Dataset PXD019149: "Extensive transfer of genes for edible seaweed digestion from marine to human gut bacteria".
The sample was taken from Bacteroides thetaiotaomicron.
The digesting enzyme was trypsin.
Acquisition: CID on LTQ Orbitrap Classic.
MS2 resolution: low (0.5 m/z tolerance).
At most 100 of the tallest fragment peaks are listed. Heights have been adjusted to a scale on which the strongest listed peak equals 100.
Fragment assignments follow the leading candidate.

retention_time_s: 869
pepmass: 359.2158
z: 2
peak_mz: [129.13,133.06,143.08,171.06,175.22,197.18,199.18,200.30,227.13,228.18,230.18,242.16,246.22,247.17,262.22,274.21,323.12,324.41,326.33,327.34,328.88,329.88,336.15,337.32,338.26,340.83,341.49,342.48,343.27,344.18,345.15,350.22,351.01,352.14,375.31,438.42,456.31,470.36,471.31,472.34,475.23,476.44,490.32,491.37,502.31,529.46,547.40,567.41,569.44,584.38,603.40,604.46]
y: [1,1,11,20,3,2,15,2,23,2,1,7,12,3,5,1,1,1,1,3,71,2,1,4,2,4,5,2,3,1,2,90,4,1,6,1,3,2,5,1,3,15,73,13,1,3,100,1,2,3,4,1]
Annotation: [(143.08, "a2"), (171.06, "b2"), (175.22, "y1"), (242.16, "b3"), (262.22, "y2"), (343.27, "b4"), (350.22, "p-H2O^2"), (375.31, "y3"), (456.31, "b5"), (476.44, "y4"), (529.46, "y5-H2O"), (547.40, "y5")]
Shortlist: {"AVATISR": "98%"}
Modified residues: none | Calculated monoisotopic mass: 716.4181 Da | Precursor mass error: -1.4 ppm | Intensity explained: 49% | Bond coverage: 5 of 6 | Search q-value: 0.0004 | Precursor neutral mass: 716.417 Da | Residues whose order the peaks leave open: A1-V2